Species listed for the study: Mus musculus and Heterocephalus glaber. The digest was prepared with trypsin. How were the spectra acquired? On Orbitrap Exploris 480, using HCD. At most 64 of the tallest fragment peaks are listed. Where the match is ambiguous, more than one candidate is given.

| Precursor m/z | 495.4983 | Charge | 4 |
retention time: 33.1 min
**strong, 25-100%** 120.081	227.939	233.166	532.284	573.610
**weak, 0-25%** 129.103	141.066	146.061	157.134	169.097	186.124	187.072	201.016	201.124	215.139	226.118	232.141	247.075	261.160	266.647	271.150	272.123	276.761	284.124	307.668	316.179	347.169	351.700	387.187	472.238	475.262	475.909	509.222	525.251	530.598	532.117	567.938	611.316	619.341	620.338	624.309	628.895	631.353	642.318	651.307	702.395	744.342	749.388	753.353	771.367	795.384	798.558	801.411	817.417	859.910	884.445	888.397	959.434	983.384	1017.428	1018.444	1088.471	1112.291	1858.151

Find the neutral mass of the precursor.
1977.964 Da; that is (m/z − 1.00728) times 4.

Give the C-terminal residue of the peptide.
Arginine (R).

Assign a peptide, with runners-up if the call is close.
FIEGAREVEMDAVGKDGR (99%)

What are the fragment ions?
{"imm F": 120.081, "internal-GK": 186.124, "internal-EG": 187.072, "y2": 232.141, "a2": 233.166, "internal-MD": 247.075, "b2": 261.160, "y5^2+": 266.647, "y6-NH3^2+": 307.668, "y6^2+": 316.179, "y3": 347.169, "y7^2+": 351.700, "y4": 475.262, "y15^3+": 530.598, "y5": 532.284, "y16^3+": 573.610, "y6": 631.353, "y7": 702.395, "b14-NH3^2+": 744.342, "y15^2+": 795.384, "y8": 817.417, "y16^2+": 859.910}

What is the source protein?
Carbamoyl-phosphate synthase [ammonia], mitochondrial (CPS1, A0A0P6J923, Heterocephalus glaber), residues 1170 to 1187; the same sequence is also encoded elsewhere (other genes: 1).

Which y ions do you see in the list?
y2, y3, y4, y5, y6, y7, y8, y15 and y16.

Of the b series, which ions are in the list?
b2.

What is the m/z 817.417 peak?
The signal at m/z 817.417 corresponds to y8, namely the last 8 residues (DAVGKDGR), charge 1+.